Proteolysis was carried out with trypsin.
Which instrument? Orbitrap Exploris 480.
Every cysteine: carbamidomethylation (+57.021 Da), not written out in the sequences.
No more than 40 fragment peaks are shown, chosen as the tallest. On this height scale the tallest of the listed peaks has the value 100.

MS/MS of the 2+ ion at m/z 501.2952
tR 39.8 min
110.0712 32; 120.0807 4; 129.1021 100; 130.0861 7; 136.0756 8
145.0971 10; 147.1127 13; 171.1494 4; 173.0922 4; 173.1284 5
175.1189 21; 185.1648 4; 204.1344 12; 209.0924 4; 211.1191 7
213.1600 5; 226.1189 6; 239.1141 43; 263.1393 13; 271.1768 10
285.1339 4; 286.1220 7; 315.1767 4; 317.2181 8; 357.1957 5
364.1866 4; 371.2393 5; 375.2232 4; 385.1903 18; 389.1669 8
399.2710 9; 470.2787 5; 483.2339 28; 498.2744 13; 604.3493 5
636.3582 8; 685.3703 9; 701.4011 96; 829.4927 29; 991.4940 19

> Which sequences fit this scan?
TAKPGMVIGK
P(correct): 0.99

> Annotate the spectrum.
129.1021,y1-H2O
130.0861,y1-NH3
145.0971,a2
147.1127,y1
173.0922,b2
204.1344,y2
286.1220,internal PGM
317.2181,y3
385.1903,internal PGMV
498.2744,internal PGMVI
604.3493,y6
685.3703,b7
701.4011,y7
829.4927,y8

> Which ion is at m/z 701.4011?
Peak at m/z 701.4011, assigned y7: the last 7 residues (PGMVIGK), charge 1+.

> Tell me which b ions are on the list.
b2 and b7.

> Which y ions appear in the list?
y1, y2, y3, y6, y7 and y8.